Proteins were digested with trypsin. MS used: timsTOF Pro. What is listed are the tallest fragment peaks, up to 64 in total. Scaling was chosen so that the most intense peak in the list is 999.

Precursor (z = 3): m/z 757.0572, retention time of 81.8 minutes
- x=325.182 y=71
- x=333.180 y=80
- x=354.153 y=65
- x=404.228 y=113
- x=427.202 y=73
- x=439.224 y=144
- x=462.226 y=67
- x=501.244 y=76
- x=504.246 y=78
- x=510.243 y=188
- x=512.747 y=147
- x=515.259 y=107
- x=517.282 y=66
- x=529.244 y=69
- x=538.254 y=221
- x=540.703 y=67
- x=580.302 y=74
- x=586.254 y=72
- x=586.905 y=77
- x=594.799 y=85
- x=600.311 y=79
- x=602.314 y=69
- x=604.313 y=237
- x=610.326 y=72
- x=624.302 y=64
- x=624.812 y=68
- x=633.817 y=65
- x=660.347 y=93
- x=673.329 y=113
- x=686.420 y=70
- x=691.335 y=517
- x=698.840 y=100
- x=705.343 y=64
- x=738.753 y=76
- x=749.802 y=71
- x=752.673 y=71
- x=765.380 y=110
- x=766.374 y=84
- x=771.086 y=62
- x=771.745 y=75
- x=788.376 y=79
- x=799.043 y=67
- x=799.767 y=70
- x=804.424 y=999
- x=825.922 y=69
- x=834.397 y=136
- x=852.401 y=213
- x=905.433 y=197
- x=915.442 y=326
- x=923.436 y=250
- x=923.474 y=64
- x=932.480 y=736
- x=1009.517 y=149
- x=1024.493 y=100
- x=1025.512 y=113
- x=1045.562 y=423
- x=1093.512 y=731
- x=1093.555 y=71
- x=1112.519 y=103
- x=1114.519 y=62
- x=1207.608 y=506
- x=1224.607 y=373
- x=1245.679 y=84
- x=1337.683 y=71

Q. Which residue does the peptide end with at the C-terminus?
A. Lysine (K)

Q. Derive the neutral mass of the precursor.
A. 2268.150 Da, obtained as 3 × (m/z − 1.00728).

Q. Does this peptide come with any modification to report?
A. The answer is no.

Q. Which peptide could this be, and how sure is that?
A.
1. KGSVTEYSATSILQISAEAWK, probability 99%

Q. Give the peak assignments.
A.
ion	m/z
y3	404.228
b9^2	462.226
b10^2	512.747
y4-H2O	515.259
b6	602.314
y5	604.313
b13-H2O^2	660.347
y6-H2O	673.329
y6	691.335
b7	765.380
y7	804.424
y15-NH3^2	825.922
b8-H2O	834.397
b8	852.401
b9-H2O	905.433
y8-NH3	915.442
b9	923.436
y8	932.480
b10	1024.493
y9	1045.562
b11-H2O	1093.512
b12	1224.607
y11	1245.679
b13	1337.683

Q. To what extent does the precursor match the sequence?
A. The error is -6.2 ppm relative to the theoretical m/z of 757.0619.

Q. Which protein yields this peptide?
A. Ig-like domain-containing protein (A0A8C2AY53, Cyprinus carpio), residues 216 to 236; number of other genes with the same peptide: 6.

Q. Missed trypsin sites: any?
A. The missed-cleavage count is 1, with no cut after K1.